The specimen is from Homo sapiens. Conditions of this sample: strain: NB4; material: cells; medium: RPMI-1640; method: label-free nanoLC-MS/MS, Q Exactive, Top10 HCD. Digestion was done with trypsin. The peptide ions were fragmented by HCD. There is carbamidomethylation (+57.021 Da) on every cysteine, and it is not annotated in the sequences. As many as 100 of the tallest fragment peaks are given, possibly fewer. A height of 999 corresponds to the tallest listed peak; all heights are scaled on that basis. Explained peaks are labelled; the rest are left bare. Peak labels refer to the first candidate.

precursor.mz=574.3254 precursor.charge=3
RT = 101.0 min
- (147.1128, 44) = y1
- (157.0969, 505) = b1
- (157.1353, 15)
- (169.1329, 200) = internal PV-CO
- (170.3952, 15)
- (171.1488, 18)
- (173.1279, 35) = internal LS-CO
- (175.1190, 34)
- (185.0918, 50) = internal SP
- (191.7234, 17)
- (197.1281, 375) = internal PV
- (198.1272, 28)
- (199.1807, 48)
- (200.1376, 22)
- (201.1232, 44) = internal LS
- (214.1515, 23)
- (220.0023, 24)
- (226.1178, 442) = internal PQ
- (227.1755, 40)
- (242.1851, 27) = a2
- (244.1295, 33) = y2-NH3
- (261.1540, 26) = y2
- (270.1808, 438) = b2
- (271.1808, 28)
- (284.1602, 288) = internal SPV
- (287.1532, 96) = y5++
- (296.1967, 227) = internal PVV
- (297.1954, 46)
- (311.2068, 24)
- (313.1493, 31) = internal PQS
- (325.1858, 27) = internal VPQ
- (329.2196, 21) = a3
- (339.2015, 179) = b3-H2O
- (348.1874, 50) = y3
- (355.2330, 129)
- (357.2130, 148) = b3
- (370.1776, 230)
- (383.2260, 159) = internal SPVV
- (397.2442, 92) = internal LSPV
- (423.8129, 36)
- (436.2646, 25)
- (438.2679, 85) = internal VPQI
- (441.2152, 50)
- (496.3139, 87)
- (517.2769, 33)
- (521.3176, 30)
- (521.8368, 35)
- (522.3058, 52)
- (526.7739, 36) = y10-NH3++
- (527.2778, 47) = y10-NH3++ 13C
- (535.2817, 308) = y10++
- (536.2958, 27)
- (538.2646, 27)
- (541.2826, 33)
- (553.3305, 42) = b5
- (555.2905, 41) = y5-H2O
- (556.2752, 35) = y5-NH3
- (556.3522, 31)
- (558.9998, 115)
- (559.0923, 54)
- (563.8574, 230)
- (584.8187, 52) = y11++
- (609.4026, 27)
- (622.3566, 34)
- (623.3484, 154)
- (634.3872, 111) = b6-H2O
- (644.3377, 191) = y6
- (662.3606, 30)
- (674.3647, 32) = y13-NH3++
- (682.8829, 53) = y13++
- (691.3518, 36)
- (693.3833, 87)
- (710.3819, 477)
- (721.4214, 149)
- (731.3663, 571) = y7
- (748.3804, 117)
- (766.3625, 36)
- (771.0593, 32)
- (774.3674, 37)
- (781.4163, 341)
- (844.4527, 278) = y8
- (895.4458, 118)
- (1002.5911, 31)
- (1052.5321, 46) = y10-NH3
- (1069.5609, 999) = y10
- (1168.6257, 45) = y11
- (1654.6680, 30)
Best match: [+43.0058]-LLSPVVPQISAPQSNK (confident)
Mods: carbamylation on the N-terminus
Molecular formula: C76H129N21O24
Calculated mass: 1719.9519 Da
Share of listed intensity explained: 66%
Backbone bonds with an ion: 12 of 15
Species: Homo sapiens
Observed mass: 1719.954 Da
Stretches of unproven order: P4-V5, P7-Q8, P12-Q13
Probably co-isolated: AQFIGPLVFGGMNLTR (3+), giving 175.1190 y1; 517.2769 b5; 691.3518 y6; 748.3804 y7; 895.4458 y8